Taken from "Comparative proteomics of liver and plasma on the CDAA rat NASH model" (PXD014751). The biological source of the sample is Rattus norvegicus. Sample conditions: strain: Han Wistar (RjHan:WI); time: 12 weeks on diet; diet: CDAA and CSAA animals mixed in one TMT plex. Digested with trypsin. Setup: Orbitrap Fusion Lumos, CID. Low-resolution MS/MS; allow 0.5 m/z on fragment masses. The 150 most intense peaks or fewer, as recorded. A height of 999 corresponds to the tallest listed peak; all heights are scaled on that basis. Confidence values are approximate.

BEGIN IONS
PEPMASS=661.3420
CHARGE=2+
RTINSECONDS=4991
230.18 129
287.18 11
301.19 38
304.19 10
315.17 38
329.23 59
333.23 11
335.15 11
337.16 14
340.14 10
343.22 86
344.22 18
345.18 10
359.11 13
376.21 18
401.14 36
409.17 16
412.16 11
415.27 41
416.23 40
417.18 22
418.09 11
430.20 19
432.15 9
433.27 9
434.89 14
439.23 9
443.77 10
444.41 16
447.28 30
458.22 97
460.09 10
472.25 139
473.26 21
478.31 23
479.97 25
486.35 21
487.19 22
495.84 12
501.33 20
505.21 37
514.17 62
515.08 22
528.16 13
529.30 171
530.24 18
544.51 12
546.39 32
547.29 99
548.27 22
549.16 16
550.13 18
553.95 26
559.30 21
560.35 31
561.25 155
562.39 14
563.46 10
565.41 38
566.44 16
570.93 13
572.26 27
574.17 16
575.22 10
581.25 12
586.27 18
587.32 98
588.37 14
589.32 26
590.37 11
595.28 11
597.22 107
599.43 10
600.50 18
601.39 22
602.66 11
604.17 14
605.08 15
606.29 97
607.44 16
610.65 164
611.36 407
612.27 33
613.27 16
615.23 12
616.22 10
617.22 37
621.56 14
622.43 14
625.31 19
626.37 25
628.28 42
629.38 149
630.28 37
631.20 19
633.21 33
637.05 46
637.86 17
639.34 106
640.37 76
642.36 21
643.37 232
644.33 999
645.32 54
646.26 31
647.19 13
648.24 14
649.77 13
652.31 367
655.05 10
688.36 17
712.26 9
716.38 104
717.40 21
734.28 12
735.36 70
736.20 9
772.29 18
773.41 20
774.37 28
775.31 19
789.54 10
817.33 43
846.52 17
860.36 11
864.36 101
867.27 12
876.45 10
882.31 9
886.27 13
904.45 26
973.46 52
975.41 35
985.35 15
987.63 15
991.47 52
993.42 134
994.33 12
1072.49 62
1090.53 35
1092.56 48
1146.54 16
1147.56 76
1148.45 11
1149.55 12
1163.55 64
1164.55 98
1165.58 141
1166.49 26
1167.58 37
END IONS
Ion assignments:
- y(5), 505.21
- y(6), 606.29
- y(7), 735.36
- y(8), 864.36
- y(9), 993.42
- b(1), 329.23
- b(2), 458.22
- b(3), 587.32
- b(4), 716.38
- b(5), 817.33
- b(6), 904.45
- b(7), 991.47
- b(8), 1090.53
- b(9), 1147.56
- y(5)-18, 487.19
- y(6)-17, 589.32
- y(9)-18, 975.41
- b(7)-18, 973.46
- b(8)-18, 1072.49
- a(1), 301.19
- a(3), 559.30
- p-18^2, 652.31
- b(3) 13C, 588.37
- y(6)-17 13C, 590.37
- y(6) 13C, 607.44
- y(7) 13C, 736.20
- y(9) 13C, 994.33
- b(9) 13C, 1148.45
ID: (+229.16)-VEEETSSVGR - 99%
Modifications: a TMT 6/10/11-plex tag on the N-terminus; Formula: C51[13C]4H93N14[15N]O22; Bonds covered: 9 of 9; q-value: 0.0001; Protein match: 5-azacytidine-induced protein 2 (Azi2, Q4KMA0); Location: 78-87; Protein's organism: Rattus norvegicus